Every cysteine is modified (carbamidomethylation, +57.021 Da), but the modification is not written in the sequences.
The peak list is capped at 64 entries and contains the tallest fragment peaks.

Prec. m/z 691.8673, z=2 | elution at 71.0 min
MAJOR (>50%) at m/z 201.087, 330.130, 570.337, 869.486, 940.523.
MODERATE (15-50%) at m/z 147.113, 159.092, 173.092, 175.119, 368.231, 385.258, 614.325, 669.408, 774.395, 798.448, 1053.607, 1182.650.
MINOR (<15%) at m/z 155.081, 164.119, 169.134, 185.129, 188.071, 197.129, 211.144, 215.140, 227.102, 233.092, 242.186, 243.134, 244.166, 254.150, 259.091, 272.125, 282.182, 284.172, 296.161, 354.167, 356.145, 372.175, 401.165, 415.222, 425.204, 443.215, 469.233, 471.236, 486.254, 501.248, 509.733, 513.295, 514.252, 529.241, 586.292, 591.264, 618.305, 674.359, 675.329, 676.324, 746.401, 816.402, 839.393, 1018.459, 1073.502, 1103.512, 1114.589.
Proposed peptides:
  AEELAAEVGQPLR (secure, 99%)
Modified residues: none; Elemental formula: C59H99N17O21; Theoretical neutral mass: 1381.7201 Da; Share of listed intensity explained: 69%; Bonds covered: 9 of 12; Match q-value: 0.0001; Source protein: MPN domain-containing protein (A0A8R2AGE5); Position in protein: 74-86; Organism: Bombyx mori; Observed mass: 1381.720 Da; Residues the ladder does not order: A1-E2, G9-Q10, P11-L12
Interpreted peaks: 175.119 = y1, 385.258 = y3, 570.337 = y5, 669.408 = y6, 798.448 = y7, 869.486 = y8, 940.523 = y9, 1053.607 = y10, 1182.650 = y11, 201.087 = b2, 330.130 = b3, 443.215 = b4, 514.252 = b5, 368.231 = y3-NH3, 425.204 = b4-H2O, 173.092 = a2, 415.222 = a4, 486.254 = a5, 185.129 = internal-LA, 211.144 = internal-PL, 215.140 = internal-EL-CO, 243.134 = internal-EL, 259.091 = internal-EE, 272.125 = internal-AAE, 354.167 = internal-EEL-H2O, 372.175 = internal-EEL

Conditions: Sample organism: Bombyx mori. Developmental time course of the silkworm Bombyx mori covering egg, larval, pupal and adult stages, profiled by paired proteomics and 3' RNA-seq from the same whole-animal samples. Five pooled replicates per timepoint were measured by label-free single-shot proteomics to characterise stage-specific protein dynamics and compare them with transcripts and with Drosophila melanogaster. Sample conditions: material: whole animal; time: egg, freshly laid (white); stage: egg. Enzyme used for proteolysis: trypsin. Which instrument and fragmentation? Orbitrap Exploris 480 and HCD.